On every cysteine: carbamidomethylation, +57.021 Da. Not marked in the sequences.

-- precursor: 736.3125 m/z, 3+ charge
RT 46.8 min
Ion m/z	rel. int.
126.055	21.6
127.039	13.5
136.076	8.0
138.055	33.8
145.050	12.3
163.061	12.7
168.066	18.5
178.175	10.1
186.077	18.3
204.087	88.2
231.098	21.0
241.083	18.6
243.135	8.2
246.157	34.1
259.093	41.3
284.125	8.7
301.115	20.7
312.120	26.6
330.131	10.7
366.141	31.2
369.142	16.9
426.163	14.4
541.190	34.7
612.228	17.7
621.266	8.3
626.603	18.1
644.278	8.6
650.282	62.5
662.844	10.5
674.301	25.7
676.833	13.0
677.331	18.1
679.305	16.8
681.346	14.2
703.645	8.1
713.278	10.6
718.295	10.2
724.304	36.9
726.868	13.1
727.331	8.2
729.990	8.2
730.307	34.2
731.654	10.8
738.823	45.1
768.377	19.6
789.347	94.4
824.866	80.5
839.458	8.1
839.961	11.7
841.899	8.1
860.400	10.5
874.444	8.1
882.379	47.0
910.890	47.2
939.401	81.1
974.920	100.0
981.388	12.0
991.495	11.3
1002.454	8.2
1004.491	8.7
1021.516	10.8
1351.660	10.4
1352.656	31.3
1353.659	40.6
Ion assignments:
y2 246.157
y12 2+ 674.301
y13 2+ 738.823
y14 2+ 789.347
y15 2+ 824.866
y16 2+ 882.379
y17 2+ 910.890
y18 2+ 939.401
y18 3+ 626.603
y19 2+ 974.920
y19 3+ 650.282
b2 259.093
b3 330.131
b19 2+ 981.388
b2-H2O 241.083
b3-H2O 312.120
b4-H2O 369.142
b5-H2O 426.163
b6-H2O 541.190
b7-H2O 612.228
b8-H2O 713.278
a2 231.098
prec-H2O 3+ 730.307
int AGGD 301.115
Putative peptide: EQ(deam)AGGDATENFEDVGHSTDAR
Match confidence: probable, 85%
Other contenders: none of these, unlikely, 15%
Modifications: deamidation on Q2
Explained intensity: 58%
Observed mass: 2205.916 Da
Stretches of unproven order: E1-Q2, N10-D19, A20-R21

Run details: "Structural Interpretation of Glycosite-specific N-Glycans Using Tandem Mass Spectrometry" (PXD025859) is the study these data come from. Peptides were produced with trypsin as the protease. Mass spectrometer Orbitrap Fusion Lumos, fragmentation HCD.